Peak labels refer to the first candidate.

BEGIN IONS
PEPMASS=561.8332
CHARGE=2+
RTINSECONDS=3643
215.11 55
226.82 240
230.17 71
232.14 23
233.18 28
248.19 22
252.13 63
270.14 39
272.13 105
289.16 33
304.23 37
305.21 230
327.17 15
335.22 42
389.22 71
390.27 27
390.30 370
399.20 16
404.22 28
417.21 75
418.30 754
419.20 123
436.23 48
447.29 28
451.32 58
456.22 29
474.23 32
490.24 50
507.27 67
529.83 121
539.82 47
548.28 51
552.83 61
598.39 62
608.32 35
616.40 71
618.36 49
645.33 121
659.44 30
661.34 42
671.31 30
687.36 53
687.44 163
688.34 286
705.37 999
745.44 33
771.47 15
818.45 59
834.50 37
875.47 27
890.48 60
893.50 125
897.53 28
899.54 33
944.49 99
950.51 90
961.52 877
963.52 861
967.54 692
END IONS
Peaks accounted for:
m/z 215.11: y2-NH3
m/z 232.14: y2
m/z 252.13: int. PTA-H2O
m/z 270.14: int. PTA
m/z 272.13: y3-NH3
m/z 289.16: y3
m/z 305.21: intact tag
m/z 390.30: a1
m/z 417.21: int. PTAF
m/z 418.30: b1
m/z 419.20: y4-NH3
m/z 436.23: y4
m/z 474.23: int. PTAFG
m/z 490.24: y5-NH3
m/z 507.27: y5
m/z 552.83: parent-H2O++
m/z 598.39: b3-H2O
m/z 608.32: y6
m/z 616.40: b3
m/z 659.44: a4
m/z 687.36: y7-H2O
m/z 687.44: b4
m/z 688.34: y7-NH3
m/z 705.37: y7
m/z 834.50: b5
Match: (+304.21)-IPTAFGGR - 0.99
Modifications: a TMTpro tag on the N-terminus
Elemental formula: C45[13C]7H84N12[15N]2O13
Precursor mass error: +0.1 ppm
Matched intensity: 48%
Bond coverage: 6 of 7
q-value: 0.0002
Organism: Bdellovibrio bacteriovorus
Residues the ladder does not order: G7-R8

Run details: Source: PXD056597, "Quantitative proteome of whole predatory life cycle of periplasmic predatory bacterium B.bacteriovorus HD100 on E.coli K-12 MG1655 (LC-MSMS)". The sample derives from Bdellovibrio bacteriovorus HD100. The sample: strain: HD100 and K-12 MG1655; material: cell pellet; genotype: wild type; medium: Ca/HEPES buffer. Proteolysis: trypsin. Tandem mass spectra were obtained on Orbitrap Fusion Lumos.